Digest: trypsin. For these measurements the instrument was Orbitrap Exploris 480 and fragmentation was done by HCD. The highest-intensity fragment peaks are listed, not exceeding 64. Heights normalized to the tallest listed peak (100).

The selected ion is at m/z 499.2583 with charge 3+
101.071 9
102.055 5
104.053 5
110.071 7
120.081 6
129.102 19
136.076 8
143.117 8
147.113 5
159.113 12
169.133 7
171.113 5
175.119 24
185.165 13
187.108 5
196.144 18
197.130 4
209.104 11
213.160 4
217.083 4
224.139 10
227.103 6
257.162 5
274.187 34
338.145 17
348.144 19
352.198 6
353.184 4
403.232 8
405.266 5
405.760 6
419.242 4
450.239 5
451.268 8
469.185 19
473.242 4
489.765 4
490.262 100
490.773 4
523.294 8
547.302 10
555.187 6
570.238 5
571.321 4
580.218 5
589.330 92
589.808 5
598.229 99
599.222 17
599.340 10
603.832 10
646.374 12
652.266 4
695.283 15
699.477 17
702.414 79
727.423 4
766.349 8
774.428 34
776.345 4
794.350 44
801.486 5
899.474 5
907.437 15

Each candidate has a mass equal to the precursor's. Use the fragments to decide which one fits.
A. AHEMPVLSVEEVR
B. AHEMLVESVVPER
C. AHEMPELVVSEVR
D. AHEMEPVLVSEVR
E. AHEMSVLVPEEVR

Select D (AHEMEPVLVSEVR). The number of matched b and y ions is 6 for A, 5 for B, 12 for C, 15 for D and 6 for E.

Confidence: 99%
Identified fragments:
* 102.055 = E immonium
* 104.053 = M immonium
* 110.071 = H immonium
* 159.113 = internal VS-CO
* 169.133 = internal PV-CO
* 175.119 = y_1
* 185.165 = internal VL-CO
* 187.108 = internal VS
* 197.130 = internal PV
* 209.104 = b_2
* 213.160 = internal VL
* 217.083 = internal SE
* 227.103 = internal EP
* 257.162 = y_2-NH3
* 274.187 = y_2
* 338.145 = b_3
* 348.144 = b_6^2
* 403.232 = y_3
* 469.185 = b_4
* 473.242 = y_4-NH3
* 490.262 = y_4
* 570.238 = a_5
* 571.321 = y_5-H2O
* 580.218 = b_5-H2O
* 589.330 = y_5
* 598.229 = b_5
* 695.283 = b_6
* 702.414 = y_6
* 776.345 = b_7-H2O
* 794.350 = b_7
* 801.486 = y_7
* 907.437 = b_8